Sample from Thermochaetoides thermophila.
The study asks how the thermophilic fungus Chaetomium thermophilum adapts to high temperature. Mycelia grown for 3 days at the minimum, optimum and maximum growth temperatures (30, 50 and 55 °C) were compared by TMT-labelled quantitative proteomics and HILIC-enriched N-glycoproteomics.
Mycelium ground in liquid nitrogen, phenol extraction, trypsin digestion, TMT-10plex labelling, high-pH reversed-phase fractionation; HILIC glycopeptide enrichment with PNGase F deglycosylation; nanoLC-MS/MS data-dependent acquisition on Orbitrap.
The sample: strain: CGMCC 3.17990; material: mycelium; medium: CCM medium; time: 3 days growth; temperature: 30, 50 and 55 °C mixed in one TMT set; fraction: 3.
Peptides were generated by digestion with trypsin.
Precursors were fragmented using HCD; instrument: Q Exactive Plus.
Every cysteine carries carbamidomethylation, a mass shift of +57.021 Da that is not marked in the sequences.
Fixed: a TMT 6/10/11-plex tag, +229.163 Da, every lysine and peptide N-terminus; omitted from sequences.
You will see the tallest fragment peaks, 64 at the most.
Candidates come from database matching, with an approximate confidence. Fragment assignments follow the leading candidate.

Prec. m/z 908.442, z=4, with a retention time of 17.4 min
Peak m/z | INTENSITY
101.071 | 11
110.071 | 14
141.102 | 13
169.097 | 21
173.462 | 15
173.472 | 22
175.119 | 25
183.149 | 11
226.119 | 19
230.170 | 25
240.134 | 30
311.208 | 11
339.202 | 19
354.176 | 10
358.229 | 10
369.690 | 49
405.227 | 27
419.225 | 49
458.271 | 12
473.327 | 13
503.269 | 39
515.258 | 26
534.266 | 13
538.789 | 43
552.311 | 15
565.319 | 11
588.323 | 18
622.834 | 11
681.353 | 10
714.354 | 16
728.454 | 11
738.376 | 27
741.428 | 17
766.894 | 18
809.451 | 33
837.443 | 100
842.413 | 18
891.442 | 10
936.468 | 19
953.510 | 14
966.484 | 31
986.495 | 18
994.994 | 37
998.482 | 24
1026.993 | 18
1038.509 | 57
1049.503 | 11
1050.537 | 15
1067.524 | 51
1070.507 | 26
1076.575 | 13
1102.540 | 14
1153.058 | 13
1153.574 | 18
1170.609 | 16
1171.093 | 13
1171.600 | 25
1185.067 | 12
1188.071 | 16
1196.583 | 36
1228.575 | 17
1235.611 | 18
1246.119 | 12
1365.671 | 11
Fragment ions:
y1 +R: 175.12
y4 +PVS: 458.27
y7 +PSV: 741.43
y20^2: 998.48
y21^2 +G: 1026.99
y22^2 +S: 1070.51
y24^2 +TQ: 1185.07
y25^2 +S: 1228.58
b1 +Q: 358.23
b3 +GH: 552.31
b4 +E: 681.35
b5 +G: 738.38
b5^2: 369.69
b6 +V: 837.44
b6^2: 419.23
b8^2 +PA: 503.27
b9 +A: 1076.58
b9^2: 538.79
b10^2 +V: 588.32
y9-CH4SO: 953.51
y20-CH4SO^2: 966.48
y21-CH4SO^2: 994.99
y22-CH4SO^2: 1038.51
y24-CH4SO^2: 1153.06
y25-CH4SO^2: 1196.58
b11-H2O^2: 622.83
a6: 809.45
int. PAA: 240.13
int. VPAA: 339.20
imm. Q: 101.07
imm. H: 110.07
whole tag: 230.17
Likeliest peptide: QGHEGVPAAVSTQSGPGSGAGRPSPDEM[+15.9949]PSVPVSR
Match probability: 0.90
Modified residues: oxidation on M28
Elemental formula: C148[13C]4H245N46[15N]O54S
Monoisotopic mass: 3629.7695 Da
Intensity explained: 61%
Backbone bonds with an ion: 15 of 34
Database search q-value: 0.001
From protein: Putative ER to golgi transport protein (CTHT_0017030, G0S2F3)
Position in protein: 147-181
Species: Chaetomium thermophilum
Residues whose order the peaks leave open: G2-H3, P7-A8, T12-Q13, P16-M28, P29-V31, P32-S34